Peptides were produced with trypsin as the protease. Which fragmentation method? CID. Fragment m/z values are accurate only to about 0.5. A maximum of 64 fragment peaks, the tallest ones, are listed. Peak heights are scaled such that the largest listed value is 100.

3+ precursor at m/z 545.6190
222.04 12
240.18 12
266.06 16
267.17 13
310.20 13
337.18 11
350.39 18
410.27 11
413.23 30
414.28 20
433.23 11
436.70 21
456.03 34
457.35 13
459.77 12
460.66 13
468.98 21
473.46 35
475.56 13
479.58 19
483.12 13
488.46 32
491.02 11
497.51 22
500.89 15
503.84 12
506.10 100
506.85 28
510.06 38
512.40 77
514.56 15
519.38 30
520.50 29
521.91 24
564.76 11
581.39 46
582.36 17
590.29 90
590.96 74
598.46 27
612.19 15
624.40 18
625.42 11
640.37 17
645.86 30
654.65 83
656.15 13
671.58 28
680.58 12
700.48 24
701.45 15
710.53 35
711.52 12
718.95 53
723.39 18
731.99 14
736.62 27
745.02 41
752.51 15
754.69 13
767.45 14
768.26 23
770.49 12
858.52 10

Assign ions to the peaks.
413.23 y3; 598.46 y5; 350.39 y6^2; 770.49 y7; 590.29 y12^2; 654.65 y13^2; 718.95 y14^2; 767.45 y15^2; 624.40 b6; 433.23 b9^2; 468.98 b10^2; 519.38 b11^2; 680.58 b14^2; 745.02 b15^2; 310.20 b3-H2O

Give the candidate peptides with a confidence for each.
TPEKPAPGSATGKHEK, high

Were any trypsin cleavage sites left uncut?
Total missed: 1 (after K13).

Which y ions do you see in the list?
y3, y5, y6, y7, y12, y13, y14 and y15.

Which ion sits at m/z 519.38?
m/z 519.38 is b11^2: the first 11 residues (TPEKPAPGSAT), charge 2+.

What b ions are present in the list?
b6, b9, b10, b11, b14 and b15.